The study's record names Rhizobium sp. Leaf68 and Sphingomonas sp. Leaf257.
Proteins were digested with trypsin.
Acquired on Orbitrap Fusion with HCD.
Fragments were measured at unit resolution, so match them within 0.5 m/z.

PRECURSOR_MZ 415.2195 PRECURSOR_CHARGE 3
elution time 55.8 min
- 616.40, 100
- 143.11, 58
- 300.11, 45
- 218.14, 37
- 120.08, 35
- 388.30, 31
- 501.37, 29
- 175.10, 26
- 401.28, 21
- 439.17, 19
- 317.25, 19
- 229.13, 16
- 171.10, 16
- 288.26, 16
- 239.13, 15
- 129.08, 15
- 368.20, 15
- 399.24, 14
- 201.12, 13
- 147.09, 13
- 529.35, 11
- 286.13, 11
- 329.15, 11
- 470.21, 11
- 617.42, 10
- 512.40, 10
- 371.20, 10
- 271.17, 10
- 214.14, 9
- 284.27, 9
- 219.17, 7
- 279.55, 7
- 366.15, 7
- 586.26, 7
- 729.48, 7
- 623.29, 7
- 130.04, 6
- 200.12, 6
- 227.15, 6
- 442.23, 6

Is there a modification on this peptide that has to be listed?
Nope.

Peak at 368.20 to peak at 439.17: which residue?
The distance between the peaks is 70.97, which fits the residue mass of alanine (A), 71.04.

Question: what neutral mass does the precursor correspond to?
M = (m/z − 1.00728) × 3 = 1242.637 Da.

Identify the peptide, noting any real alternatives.
- THEAFEQLLR (prob. 0.99)

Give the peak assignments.
120.08 → imm F
175.10 → y1
201.12 → y3++
239.13 → b2
271.17 → y2-NH3
288.26 → y2
368.20 → b3
401.28 → y3
439.17 → b4
470.21 → b8-NH3++ or b8-H2O++
529.35 → y4
586.26 → b5